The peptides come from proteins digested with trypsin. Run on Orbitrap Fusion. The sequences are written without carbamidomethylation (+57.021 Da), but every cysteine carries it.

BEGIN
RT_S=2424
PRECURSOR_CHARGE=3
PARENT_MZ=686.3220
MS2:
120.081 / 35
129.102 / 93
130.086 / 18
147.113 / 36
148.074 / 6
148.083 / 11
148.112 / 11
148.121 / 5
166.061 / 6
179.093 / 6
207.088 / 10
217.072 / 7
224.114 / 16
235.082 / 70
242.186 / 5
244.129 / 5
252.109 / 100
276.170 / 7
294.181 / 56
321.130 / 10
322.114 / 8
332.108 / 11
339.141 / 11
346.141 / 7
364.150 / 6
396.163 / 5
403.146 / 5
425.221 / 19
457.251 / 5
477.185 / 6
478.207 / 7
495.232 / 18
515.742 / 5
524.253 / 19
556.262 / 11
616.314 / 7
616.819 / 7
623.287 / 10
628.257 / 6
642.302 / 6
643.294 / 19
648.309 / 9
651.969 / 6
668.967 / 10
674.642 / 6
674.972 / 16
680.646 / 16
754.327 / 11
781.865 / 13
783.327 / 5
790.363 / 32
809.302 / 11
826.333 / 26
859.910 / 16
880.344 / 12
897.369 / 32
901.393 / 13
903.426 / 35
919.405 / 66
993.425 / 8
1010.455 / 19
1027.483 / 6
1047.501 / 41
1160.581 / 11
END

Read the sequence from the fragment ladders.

Precursor (3+) at m/z 686.3220: neutral mass 2055.944 Da.

In the y series, reading runs from the C-terminus and begins at water plus a proton (19.018):
y1 147.113: +128.095 = K
y2 294.181: +147.068 = F
y3 425.221: +131.040 = M
y4 556.262: +131.041 = M
y5 643.294: +87.032 = S
y6 790.363: +147.069 = F
y7 919.405: +129.042 = E
y8 1047.501: +128.096 = K
y9 1160.581: +113.080 = L/I
The whole peptide (MH+) lies 896.37 above the last y ion, matching a stretch that the mass alone does not identify

b series | from N-terminus | start H+ (1.007):
b2 252.109: +251.102 = a gap that fits H + N (order open)
b3 339.141: +87.032 = S
b4 396.163: +57.022 = G
b5 495.232: +99.069 = V
b? 826.333: +331.101 = a stretch that the mass alone does not identify
b? 897.369: +71.036 = A
b? 1010.455: +113.086 = L/I

Combined: [251.102]SGV[331.101]ALKEFSMMFK. These steps give only the mass of each gap. Leu and Ile weigh the same, so both are written L.

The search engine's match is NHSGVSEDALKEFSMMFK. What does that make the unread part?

- NH: calculated 251.102, observed 251.102
- SED: calculated 331.102, observed 331.101
Whole peptide: calculated 2055.939 Da, measured 2055.944.

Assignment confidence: 99%
Ion assignments:
| m/z | ion |
|---|---|
| 120.081 | imm F |
| 129.102 | y1-H2O |
| 130.086 | y1-NH3 |
| 147.113 | y1 |
| 224.114 | a2 |
| 235.082 | b2-NH3 |
| 242.186 | internal LK |
| 244.129 | internal SGV |
| 252.109 | b2 |
| 276.170 | y2-H2O |
| 294.181 | y2 |
| 321.130 | b3-H2O |
| 322.114 | b3-NH3 |
| 332.108 | internal SED |
| 339.141 | b3 |
| 346.141 | internal EFS-H2O |
| 364.150 | internal EFS |
| 396.163 | b4 |
| 403.146 | internal SEDA |
| 425.221 | y3 |
| 478.207 | b5-NH3 |
| 495.232 | b5 |
| 515.742 | y8-NH3++ |
| 524.253 | y8++ |
| 556.262 | y4 |
| 616.314 | y10++ |
| 616.819 | y10++ iso1 |
| 643.294 | y5 |
| 648.309 | y17+++ |
| 680.646 | prec-NH3+++ |
| 781.865 | y13++ |
| 790.363 | y6 |
| 809.302 | b8-NH3 |
| 826.333 | b8 |
| 859.910 | y15++ |
| 880.344 | b9-NH3 |
| 897.369 | b9 |
| 901.393 | y7-H2O |
| 903.426 | y16++ |
| 919.405 | y7 |
| 993.425 | b10-NH3 |
| 1010.455 | b10 |
| 1047.501 | y8 |
| 1160.581 | y9 |